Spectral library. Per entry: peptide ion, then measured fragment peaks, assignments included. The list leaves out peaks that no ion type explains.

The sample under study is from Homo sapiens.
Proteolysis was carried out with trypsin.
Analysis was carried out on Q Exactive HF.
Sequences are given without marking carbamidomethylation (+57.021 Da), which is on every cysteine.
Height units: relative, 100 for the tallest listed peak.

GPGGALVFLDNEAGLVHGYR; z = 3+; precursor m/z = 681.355
1490.749|32 (y13)
1343.677|35 (y12)
1230.597|72 (y11)
1115.565|33 (y10)
1001.517|21 (y9)
872.475|80 (y8)
801.443|100 (y7)
795.418|17 (y14(2+))
745.880|19 (y13(2+))
744.419|17 (y6)
672.340|34 (y12(2+))
663.335|18 (y12-H2O(2+))
631.333|47 (y5)
552.317|22 (b7)
532.265|78 (y4)
453.248|31 (b6)
435.237|16 (b6-H2O)
425.252|32 (a6)
395.206|54 (y3)
340.162|40 (b5)
312.168|23 (a5)
299.174|19 (GGAL internal)
283.143|22 (PGGA internal)
269.128|15 (b4)
266.637|14 (y4(2+))
261.161|20 (FL internal)
247.146|17 (VF internal)
242.152|20 (GAL internal)
233.166|34 (FL-CO internal)
219.151|18 (VF-CO internal)
213.161|18 (LV internal)
212.104|39 (b3)
186.089|14 (GGA internal)
175.120|66 (y1)
171.114|17 (GL internal)
155.082|60 (b2)
143.118|30 (GL-CO internal)
136.076|44 (Y immonium)
127.087|83 (a2)
120.081|88 (F immonium)
110.072|46 (H immonium)
Conf.: 99%